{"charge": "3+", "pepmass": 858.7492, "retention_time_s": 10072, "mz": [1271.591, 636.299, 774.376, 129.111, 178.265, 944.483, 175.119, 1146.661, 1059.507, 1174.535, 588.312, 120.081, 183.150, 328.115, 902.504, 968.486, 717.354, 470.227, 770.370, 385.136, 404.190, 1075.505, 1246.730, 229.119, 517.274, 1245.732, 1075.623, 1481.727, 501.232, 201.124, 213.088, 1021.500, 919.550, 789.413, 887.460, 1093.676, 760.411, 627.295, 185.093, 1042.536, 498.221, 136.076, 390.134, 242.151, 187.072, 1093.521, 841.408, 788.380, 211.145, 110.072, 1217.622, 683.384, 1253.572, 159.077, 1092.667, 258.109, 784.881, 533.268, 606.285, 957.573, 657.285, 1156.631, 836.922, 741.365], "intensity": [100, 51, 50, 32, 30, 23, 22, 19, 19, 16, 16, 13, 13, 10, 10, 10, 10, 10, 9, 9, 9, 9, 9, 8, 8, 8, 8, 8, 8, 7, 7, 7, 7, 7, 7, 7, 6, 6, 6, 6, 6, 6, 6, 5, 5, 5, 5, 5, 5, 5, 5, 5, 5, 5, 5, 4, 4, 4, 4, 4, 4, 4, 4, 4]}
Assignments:
175.119	y1 +R
404.190	y3 +ND
517.274	y4 +I
588.312	y5 +A
717.354	y6 +E
774.376	y7 +G
887.460	y8 +L
944.483	y9 +G
1059.507	y10 +D
1174.535	y11 +D
1271.591	y12 +P
636.299	y12++
1481.727	y14 +PI
741.365	y14++
784.881	y15++ +S
187.072	b2 +AD
258.109	b3 +A
501.232	b6 +SGV
788.380	b9 +SSI
1093.521	b12 +AFS
1253.572	y12-H2O
627.295	y12-H2O++
657.285	b8-H2O
770.370	b9-H2O
841.408	b10-H2O
1075.505	b12-H2O
159.077	a2
183.150	int. PI-CO
185.093	int. SP
201.124	int. SI
211.145	int. PI
213.088	int. PD
328.115	int. PDD
385.136	int. PDDG
498.221	int. PDDGL
120.081	immonium F
Candidates: {"ADASGVSSIAFSPIPDDGLGEAINDR": "99%"}
Mods: none | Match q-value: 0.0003 | Organism: Rhizobium etli

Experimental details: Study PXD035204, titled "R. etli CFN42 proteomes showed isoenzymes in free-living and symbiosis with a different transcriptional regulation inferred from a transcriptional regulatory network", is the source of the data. Taxonomy: Rhizobium etli CFN 42. Recorded for this sample: strain: CFN42; material: free-living cells; setting: free-living culture; time: 6 h growth; medium: minimal medium with ammonium chloride and succinate. Proteins were cut into peptides with trypsin. Fragmentation: HCD; instrument: LTQ.